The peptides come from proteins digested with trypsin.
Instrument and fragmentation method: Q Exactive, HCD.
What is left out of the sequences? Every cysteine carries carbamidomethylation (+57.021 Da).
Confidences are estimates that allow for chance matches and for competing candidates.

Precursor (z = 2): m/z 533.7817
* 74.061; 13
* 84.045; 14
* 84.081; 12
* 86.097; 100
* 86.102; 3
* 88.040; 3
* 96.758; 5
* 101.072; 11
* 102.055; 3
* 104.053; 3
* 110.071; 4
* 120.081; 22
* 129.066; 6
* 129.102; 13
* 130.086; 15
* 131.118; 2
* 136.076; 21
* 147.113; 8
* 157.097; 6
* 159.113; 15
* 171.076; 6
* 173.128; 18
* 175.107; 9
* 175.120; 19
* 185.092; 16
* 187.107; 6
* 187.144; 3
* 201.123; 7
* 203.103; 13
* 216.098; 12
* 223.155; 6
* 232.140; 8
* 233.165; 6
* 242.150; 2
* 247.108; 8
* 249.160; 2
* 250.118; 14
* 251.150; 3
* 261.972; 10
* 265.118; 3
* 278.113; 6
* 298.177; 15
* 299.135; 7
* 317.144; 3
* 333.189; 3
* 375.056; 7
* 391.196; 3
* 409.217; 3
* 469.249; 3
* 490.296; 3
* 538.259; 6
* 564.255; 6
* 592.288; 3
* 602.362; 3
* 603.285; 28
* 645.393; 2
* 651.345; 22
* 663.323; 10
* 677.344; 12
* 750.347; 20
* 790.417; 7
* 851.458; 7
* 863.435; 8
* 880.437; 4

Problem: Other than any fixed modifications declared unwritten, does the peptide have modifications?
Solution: No, none.

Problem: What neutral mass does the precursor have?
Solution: That works out to 1065.549 Da: (m/z − 1.00728) × 2.

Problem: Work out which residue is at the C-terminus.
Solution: Arginine [R].

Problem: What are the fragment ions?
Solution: [(86.097, "imm. L/I"), (651.345, "y5+"), (136.076, "imm. Y"), (175.120, "y1+"), (84.045, "imm. E-H2O"), (74.061, "a1+"), (216.098, "b2+"), (851.458, "y7+"), (299.135, "b3-H2O+"), (538.259, "y4+"), (409.217, "y3+"), (102.055, "imm. E"), (317.144, "b3+")]

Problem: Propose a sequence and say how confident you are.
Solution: TNTVLEAYR, 99%

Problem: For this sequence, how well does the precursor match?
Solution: The theoretical value, m/z 533.7800, yields a relative error of +3.2 ppm.

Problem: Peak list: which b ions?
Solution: b2 and b3.

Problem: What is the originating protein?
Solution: Acyl-coenzyme A oxidase (TRIADDRAFT_61073, B3S9Y8, Trichoplax adhaerens), residues 477 to 485; it is shared, with other genes numbering 3.

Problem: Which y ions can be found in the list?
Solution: y1, y3, y4, y5 and y7.